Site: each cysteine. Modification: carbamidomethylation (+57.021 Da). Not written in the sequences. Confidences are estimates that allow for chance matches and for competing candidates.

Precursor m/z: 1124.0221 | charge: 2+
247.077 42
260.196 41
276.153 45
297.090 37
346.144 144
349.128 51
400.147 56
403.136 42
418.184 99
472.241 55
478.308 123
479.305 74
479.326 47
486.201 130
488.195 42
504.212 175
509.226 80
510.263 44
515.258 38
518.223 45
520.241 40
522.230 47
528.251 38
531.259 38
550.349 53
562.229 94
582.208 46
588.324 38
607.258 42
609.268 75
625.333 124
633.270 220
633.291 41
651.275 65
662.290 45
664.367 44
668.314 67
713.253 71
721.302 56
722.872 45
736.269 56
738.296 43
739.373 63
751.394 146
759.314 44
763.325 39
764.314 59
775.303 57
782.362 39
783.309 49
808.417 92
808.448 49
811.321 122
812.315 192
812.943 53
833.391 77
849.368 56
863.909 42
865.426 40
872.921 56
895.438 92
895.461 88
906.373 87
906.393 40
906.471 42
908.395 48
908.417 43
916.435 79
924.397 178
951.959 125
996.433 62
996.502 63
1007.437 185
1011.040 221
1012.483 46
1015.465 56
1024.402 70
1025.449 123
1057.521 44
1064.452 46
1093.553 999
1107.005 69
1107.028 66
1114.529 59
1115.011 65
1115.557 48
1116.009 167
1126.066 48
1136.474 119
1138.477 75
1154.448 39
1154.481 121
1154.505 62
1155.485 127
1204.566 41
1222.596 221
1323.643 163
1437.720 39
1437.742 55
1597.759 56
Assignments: [(247.077, "b2"), (260.196, "y2"), (478.308, "y4"), (486.201, "b5-18"), (504.212, "b5"), (633.270, "b6-18"), (651.275, "b6"), (664.367, "y6"), (751.394, "y7"), (808.417, "y8"), (811.321, "b7"), (863.909, "y16-17(2+)"), (895.461, "y9"), (906.393, "b8-18"), (924.397, "b8"), (996.502, "y10"), (1007.437, "b9-18"), (1025.449, "b9"), (1057.521, "y20-18(2+)"), (1093.553, "y11"), (1115.011, "p-18(2+)"), (1136.474, "b10-18"), (1154.481, "b10"), (1155.485, "b10 13C"), (1204.566, "y12-18"), (1222.596, "y12"), (1323.643, "y13")]
Shortlist: {"DMIGSFCLTEPTSGSDAFALK": "99%"}
Modifications: only the fixed ones | Monoisotopic mass: 2246.0235 Da | Cleavages seen: 14 of 20 | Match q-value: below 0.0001 | Neutral mass: 2246.030 Da | Order not shown by the fragments: D1-M2, I3-S5, D16-A17, F18-A19, L20-K21

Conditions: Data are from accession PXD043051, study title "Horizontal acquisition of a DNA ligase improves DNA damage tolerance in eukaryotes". The sample was sourced from Adineta vaga. Sample conditions: material: whole animal soluble protein extract. Cleaved with trypsin. Acquisition instrument: timsTOF Pro.